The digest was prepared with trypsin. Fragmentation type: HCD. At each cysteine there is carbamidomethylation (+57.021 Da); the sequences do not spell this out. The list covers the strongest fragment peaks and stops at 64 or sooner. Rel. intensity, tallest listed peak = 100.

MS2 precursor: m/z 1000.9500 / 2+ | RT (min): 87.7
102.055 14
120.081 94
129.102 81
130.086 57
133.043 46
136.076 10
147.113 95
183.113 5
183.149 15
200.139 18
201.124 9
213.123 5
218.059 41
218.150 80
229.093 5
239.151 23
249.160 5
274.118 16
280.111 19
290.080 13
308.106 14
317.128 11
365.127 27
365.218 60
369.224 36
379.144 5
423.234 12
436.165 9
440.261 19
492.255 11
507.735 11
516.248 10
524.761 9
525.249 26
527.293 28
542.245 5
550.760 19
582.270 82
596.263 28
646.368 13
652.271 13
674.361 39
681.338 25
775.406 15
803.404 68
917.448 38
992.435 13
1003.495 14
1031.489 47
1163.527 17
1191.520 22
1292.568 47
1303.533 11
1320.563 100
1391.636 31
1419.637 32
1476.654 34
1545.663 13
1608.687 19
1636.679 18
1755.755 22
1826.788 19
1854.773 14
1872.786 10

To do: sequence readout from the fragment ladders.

At charge 2+, a precursor m/z of 1000.9500 gives a neutral mass of 1999.885 Da.

The y ladder begins at 19.018 (water plus a proton) and is read from the C-terminus:
y1 147.113: +128.095 = K
y2 218.150: +71.037 = A
y3 365.218: +147.068 = F
y4 525.249: +160.031 = C(+57.02)
y5 582.270: +57.021 = G
y6 681.338: +99.068 = V
Step from the final y ion to the whole peptide (MH+): 1319.55 = a stretch that the mass alone does not identify

The b series is read from the N-terminus and starts from a proton (1.007):
b(n) 213.123: +212.116 = a stretch that the mass alone does not identify
b(n) 369.224: +156.101 = R
b(n) 440.261: +71.037 = A
b(n) 527.293: +87.032 = S
b(n) 674.361: +147.068 = F
b(n) 803.404: +129.043 = E
b(n) 917.448: +114.044 = N
b(n) 1031.489: +114.041 = N
b(n) 1191.520: +160.031 = C(+57.02)
b(n) 1320.563: +129.043 = E
b(n) 1419.637: +99.074 = V
b(n) 1476.654: +57.017 = G
b(n) 1636.679: +160.025 = C(+57.02)
b(n) 1854.773: +218.094 = a gap that fits A + F (order open)
The gap from the last b ion to the whole peptide (MH+, less water) is 128.11, which corresponds to K

That gives [gap 212.116]RASFENNCEVGCFAK; these steps do not settle the rest.

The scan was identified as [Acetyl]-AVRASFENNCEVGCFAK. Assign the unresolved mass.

Gap 212.116 -> [Acetyl]-AV (212.116)
The whole peptide comes to 1999.888 Da, against 1999.885 measured.

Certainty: 0.99
Interpreted peaks:
mz,ion
1320.563,b(11)
147.113,y(1)
120.081,Imm-F
582.270,y(5)
129.102,y(1)-H2O
218.150,y(2)
803.404,b(7)
365.218,y(3)
130.086,y(1)-NH3
1031.489,b(9)
1292.568,a(11)
133.043,Imm-C(cam)
218.059,int(GC)
674.361,b(6)
917.448,b(8)
369.224,b(3)
1476.654,b(13)
1419.637,b(12)
1391.636,a(12)
527.293,b(5)
596.263,b(10)++
365.127,int(GCF)
525.249,y(4)
681.338,y(6)
1191.520,b(10)
280.111,int(CF-CO)
1608.687,a(14)
440.261,b(4)
1826.788,a(16)
1636.679,b(14)
200.139,y(2)-H2O
1163.527,a(10)
775.406,a(7)
1003.495,a(9)
102.055,Imm-E
1854.773,b(16)
308.106,int(CF)
646.368,a(6)
992.435,parent-NH3++
290.080,int(CE)
652.271,b(11)-NH3++
423.234,b(4)-NH3
507.735,b(9)-NH3++
317.128,int(VGC)
1303.533,b(11)-NH3
516.248,b(9)++
436.165,int(GCFA)
201.124,y(2)-NH3
229.093,int(NN)
379.144,int(CFA)
213.123,b(2)